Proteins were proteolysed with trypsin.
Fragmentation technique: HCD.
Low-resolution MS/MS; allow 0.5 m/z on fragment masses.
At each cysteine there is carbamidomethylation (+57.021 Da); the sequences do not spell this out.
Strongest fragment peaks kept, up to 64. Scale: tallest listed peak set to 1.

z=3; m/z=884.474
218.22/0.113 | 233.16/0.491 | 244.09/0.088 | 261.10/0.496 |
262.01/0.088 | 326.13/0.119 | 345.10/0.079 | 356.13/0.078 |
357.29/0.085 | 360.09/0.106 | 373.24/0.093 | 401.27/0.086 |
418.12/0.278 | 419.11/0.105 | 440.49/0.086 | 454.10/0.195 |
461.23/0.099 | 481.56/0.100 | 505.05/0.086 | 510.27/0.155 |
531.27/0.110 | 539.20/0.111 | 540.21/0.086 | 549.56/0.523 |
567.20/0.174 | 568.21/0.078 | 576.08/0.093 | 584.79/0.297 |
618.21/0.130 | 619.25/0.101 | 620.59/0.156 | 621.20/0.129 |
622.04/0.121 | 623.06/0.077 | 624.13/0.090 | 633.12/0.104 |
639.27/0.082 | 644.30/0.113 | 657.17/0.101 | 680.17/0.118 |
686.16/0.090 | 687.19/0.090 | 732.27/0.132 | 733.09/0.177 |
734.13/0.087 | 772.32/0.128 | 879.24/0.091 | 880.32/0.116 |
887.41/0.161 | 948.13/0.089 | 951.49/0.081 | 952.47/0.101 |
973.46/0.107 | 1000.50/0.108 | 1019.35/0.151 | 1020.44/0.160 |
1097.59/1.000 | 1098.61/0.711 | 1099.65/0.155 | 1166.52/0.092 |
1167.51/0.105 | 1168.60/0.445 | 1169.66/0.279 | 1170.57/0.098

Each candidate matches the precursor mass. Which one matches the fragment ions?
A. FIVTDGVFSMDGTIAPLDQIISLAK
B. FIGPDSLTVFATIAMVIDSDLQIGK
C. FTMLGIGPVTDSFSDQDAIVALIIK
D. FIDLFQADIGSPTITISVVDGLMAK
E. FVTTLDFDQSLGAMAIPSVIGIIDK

FIVTDGVFSMDGTIAPLDQIISLAK, option A. Matching the b and y ions to the spectrum gives 18 for A, 2 for B, 2 for C, 5 for D and 1 for E.

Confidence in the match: very high, 99%
Peak assignments: {"233.16": "a2", "261.10": "b2", "360.09": "b3", "418.12": "y4", "419.11": "y4 isotope", "461.23": "b4", "531.27": "y5", "549.56": "y10++ or b10++", "584.79": "y11++", "644.30": "y6", "732.27": "b7", "772.32": "y7", "887.41": "y8", "1000.50": "y9", "1097.59": "y10", "1098.61": "y10 isotope", "1168.60": "y11", "1169.66": "y11 isotope"}